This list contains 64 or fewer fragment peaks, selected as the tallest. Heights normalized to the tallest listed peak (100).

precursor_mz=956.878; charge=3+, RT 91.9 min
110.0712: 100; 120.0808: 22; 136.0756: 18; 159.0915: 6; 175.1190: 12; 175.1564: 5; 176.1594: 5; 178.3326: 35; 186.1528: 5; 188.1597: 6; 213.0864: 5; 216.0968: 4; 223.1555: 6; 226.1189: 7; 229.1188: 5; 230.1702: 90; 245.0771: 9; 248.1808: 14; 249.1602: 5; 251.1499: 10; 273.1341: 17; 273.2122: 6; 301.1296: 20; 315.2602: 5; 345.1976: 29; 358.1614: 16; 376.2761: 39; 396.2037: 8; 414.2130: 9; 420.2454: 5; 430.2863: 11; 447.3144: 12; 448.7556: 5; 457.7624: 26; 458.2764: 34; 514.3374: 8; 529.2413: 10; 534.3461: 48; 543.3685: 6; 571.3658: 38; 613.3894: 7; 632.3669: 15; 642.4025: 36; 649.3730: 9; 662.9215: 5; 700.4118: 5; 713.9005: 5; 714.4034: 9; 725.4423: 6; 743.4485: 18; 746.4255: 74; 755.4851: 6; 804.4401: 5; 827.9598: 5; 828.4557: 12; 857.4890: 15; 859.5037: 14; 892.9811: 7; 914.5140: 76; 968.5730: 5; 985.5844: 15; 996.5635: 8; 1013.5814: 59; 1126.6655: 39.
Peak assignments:
imm(H) 110.0712
cleaved tag 230.1702
b7 914.5140
y5 746.4255
b8 1013.5814
y3 534.3461
y1 376.2761
b9 1126.6655
b3 571.3658
b4 642.4025
b2 458.2764
b1 345.1976
int. HY 301.1296
imm(Y) 136.0756
b5 743.4485
int. HY-CO 273.1341
int. IDE 358.1614
b10(2+) 632.3669
a8 985.5844
b6 857.4890
y6 859.5037
y2 447.3144
a2 430.2863
int. IH 251.1499
int. HYID 529.2413
b11(2+) iso1 714.4034
int. DE 245.0771
y4 649.3730
int. IHY 414.2130
b8-NH3 996.5635
a3 543.3685
b5-H2O 725.4423
int. IH-CO 223.1555
b11(2+) 713.9005
int. PD 213.0864
b13(2+) 827.9598
int. ID 229.1188
int. TN 216.0968
Likeliest peptide: (+229.16)-DILATNGVIHYIDELLIPDSAK(+229.16) [99%]
Intensity explained: 80%
Protein: Transforming growth factor-beta-induced protein ig-h3 (TGFBI, Q15582)
Position in protein: 356-377
Precursor neutral mass: 2867.612 Da
Residues the ladder does not order: I12-D13, E14-L16

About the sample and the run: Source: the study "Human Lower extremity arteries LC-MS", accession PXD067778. The sample analysed here came from Homo sapiens. The sample: material: lower extremity artery. The enzyme used for digestion was trypsin. Instrument: TripleTOF 5600 (fragmentation by HCD).